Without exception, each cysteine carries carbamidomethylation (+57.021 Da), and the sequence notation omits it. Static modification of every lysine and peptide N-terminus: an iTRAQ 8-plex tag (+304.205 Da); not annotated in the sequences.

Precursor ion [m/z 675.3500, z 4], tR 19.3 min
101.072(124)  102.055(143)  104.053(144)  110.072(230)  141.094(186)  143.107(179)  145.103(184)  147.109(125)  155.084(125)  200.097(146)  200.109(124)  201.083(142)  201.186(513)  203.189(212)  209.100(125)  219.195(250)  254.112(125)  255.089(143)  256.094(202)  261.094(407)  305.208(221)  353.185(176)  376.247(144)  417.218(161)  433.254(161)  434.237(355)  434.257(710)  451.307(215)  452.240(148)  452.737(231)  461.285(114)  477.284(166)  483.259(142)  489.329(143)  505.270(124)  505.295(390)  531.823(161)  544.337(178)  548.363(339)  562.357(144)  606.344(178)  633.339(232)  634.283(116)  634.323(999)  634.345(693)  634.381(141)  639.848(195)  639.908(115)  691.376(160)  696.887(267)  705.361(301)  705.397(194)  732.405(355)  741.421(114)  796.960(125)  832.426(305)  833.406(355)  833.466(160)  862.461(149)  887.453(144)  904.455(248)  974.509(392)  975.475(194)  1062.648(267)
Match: EAEAQAAMEANSEGSLTRPK, 99%
Chemical formula: C98[13C]14H188N32[15N]2O40S; Theoretical neutral mass: 2697.3853 Da; Precursor mass error: -5.3 ppm; Matched intensity: 34%; Bonds covered: 11 of 19; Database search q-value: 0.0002; Species: Rattus norvegicus; Measured neutral mass: 2697.371 Da
Assignments:
451.307 → y1
548.363 → y2
1062.648 → y7
531.823 → y7^2+
696.887 → y10^2+
732.405 → y11^2+
862.461 → y13^2+
434.257 → b1
505.295 → b2
634.345 → b3
705.361 → b4
904.455 → b6
887.453 → b6-NH3
606.344 → a3
101.072 → immonium Q
102.055 → immonium E
104.053 → immonium M
305.208 → whole tag

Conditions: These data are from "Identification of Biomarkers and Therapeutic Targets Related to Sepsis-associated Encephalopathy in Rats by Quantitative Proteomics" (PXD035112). The sample comes from Rattus norvegicus. Digestion protease: trypsin. The instrument used was TripleTOF 5600.